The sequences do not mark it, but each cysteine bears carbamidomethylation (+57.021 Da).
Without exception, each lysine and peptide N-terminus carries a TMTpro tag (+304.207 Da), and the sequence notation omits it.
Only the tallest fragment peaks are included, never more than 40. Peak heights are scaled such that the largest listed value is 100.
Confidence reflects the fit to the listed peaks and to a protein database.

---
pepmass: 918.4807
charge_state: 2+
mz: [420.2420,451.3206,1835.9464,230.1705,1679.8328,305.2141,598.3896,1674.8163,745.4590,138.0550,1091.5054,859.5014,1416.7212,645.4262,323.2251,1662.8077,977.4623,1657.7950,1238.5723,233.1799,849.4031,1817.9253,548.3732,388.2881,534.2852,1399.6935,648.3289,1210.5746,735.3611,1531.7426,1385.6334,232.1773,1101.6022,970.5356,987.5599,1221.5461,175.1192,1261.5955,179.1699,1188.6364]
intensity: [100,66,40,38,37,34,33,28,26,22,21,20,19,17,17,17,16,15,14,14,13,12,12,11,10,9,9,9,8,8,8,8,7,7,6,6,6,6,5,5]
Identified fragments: 451.3206 -> y1, 598.3896 -> y2, 745.4590 -> y3, 859.5014 -> y4, 987.5599 -> y5, 1101.6022 -> y6, 1188.6364 -> y7, 1416.7212 -> y9, 420.2420 -> b1, 534.2852 -> b2, 648.3289 -> b3, 735.3611 -> b4, 849.4031 -> b5, 977.4623 -> b6, 1091.5054 -> b7, 1238.5723 -> b8, 1385.6334 -> b9, 970.5356 -> y5-NH3, 1399.6935 -> y9-NH3, 1221.5461 -> b8-NH3, 1210.5746 -> a8, 1835.9464 -> p, 305.2141 -> whole tag
Potential peptides:
1. N[Deamidated]NNSNQNFFK (confidence 99%)
Mods: deamidation on N1 | Chemical formula: C68[13C]14H124N18[15N]4O25 | Calculated monoisotopic mass: 1834.9459 Da | Mass error: +0.5 ppm | Share of listed intensity explained: 64% | Bonds covered: 9 of 9 | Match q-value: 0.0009 | From protein: General vesicular transport factor p115 (USO1, O60763) | Position in protein: 242-251 | Precursor neutral mass: 1834.947 Da | Order not shown by the fragments: none

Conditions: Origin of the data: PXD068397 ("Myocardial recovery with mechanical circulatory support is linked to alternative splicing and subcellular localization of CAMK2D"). The sample material stems from Homo sapiens. Protease: trypsin. Instrument = Q Exactive HF-X. Fragments with a clear isotope pattern were recalculated as singly charged ions.